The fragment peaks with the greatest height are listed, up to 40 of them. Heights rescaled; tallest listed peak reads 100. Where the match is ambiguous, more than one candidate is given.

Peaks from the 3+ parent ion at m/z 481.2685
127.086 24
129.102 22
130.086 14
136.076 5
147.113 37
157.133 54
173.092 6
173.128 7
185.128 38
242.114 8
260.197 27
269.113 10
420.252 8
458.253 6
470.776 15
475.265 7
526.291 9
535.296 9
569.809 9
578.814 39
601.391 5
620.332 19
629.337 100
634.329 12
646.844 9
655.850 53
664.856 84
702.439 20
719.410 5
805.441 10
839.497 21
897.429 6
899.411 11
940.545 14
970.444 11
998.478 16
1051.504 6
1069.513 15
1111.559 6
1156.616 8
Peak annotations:
y1 147.113
y2 260.197
y5 601.391
y6 702.439
y7 839.497
y7(2+) 420.252
y8 940.545
y8(2+) 470.776
y9(2+) 535.296
y10 1156.616
y10(2+) 578.814
y11(2+) 629.337
y12(2+) 664.856
b2 185.128
b9 970.444
y1-H2O 129.102
y1-NH3 130.086
y9-H2O(2+) 526.291
y10-H2O(2+) 569.809
y11-H2O(2+) 620.332
y12-H2O(2+) 655.850
a2 157.133
precursor-H2O(3+) 475.265
int. AT 173.092
Candidate sequences:
* IATSETHTELVIK 99%
Share of listed intensity explained: 80%
Cleavages seen: 11 of 12
Protein's organism: Homo sapiens
Residues whose order the peaks leave open: L10-V11

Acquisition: Species of origin: Homo sapiens. Conditions of this sample: clinical group: histologically normal; time: adult; material: heart; extract: basic reversed-phase peptide fractionation; method: basic reversed-phase fractionation, LTQ Orbitrap Velos; fraction: 01. Fragmented using HCD.